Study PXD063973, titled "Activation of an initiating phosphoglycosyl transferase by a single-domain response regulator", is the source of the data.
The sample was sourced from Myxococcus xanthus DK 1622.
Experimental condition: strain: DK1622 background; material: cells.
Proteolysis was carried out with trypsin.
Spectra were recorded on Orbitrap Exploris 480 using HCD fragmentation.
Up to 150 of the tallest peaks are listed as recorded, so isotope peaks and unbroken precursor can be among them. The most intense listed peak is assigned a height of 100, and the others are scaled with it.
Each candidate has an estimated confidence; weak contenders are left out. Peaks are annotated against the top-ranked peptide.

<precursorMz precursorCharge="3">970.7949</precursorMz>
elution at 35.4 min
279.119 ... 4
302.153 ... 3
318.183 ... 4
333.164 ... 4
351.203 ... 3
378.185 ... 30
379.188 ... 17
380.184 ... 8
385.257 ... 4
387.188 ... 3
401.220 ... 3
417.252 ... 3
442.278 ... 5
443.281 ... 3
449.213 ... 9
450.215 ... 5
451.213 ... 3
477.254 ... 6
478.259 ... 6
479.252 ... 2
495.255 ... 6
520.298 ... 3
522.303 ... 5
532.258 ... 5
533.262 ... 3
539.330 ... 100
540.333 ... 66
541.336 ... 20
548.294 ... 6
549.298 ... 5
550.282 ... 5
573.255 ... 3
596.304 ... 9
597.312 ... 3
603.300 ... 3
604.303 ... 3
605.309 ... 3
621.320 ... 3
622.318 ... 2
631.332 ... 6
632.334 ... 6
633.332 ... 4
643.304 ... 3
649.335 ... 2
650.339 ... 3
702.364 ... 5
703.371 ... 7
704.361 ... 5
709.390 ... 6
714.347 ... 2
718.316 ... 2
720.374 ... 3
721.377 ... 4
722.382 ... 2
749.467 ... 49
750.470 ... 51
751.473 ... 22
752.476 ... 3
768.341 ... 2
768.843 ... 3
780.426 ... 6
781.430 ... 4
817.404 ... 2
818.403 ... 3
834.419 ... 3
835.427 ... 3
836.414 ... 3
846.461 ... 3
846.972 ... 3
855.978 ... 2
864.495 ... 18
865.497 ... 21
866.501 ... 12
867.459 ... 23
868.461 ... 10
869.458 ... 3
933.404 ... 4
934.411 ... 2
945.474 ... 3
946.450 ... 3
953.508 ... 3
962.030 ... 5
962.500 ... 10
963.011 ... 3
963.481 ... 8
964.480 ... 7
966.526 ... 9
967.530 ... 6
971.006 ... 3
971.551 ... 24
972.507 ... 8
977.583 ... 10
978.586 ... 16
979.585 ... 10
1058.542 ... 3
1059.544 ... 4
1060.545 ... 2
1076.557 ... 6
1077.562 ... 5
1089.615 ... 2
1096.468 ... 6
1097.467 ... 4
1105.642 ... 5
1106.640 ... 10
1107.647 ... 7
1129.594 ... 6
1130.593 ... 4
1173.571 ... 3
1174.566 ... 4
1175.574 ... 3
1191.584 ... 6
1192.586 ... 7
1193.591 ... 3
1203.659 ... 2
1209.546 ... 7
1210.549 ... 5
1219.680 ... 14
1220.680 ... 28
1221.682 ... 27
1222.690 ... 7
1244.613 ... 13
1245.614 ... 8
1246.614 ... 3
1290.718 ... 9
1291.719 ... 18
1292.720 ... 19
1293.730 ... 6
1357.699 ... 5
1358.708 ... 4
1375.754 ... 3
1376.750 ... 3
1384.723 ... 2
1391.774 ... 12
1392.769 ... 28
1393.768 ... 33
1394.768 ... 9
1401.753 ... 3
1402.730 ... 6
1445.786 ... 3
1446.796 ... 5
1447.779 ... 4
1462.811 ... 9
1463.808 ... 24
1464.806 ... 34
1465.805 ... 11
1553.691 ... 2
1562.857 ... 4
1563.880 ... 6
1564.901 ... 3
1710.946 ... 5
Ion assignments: 351.20 y3, 495.26 y5, 596.30 y6, 709.39 y7, 780.43 y8, 867.46 y9, 966.53 y10, 1129.59 y11, 1244.61 y12, 1357.70 y13, 387.19 b4, 718.32 b7, 933.40 b9, 1096.47 b10, 1209.55 b11, 1553.69 b15, 597.31 y6+i, 781.43 y8+i, 868.46 y9+i, 869.46 y9+2i, 934.41 b9+i, 967.53 y10+i, 1097.47 b10+i, 1130.59 y11+i, 1210.55 b11+i, 1245.61 y12+i, 1246.61 y12+2i, 1358.71 y13+i
Best candidate: IASDPM(ox)SSQYLGGTEIDYVSAITGSGFK
Confidence in the match: 90%
Modified residues: oxidation on M6
Elemental formula: C127H196N30O46S
Precursor mass error: -0.4 ppm
Bond coverage: 15 of 27
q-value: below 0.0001
Observed mass: 2909.363 Da
Stretches of unproven order: I1-D4, P5-S7, S8-Q9, G12-E15, G24-S25, G26-K28
Likely also present: VMFVATANQLDPIPGPLR, 2+, precursor 970.03. Ions: 378.19 b3, 385.26 y3, 442.28 y4, 477.25 b4, 539.33 y5, 548.29 b5, 649.34 b6, 720.37 b7, 749.47 y7, 834.42 b8, 864.50 y8, 977.58 y9, 1105.64 y10, 1219.68 y11, 1290.72 y12, 1391.77 y13, 1462.81 y14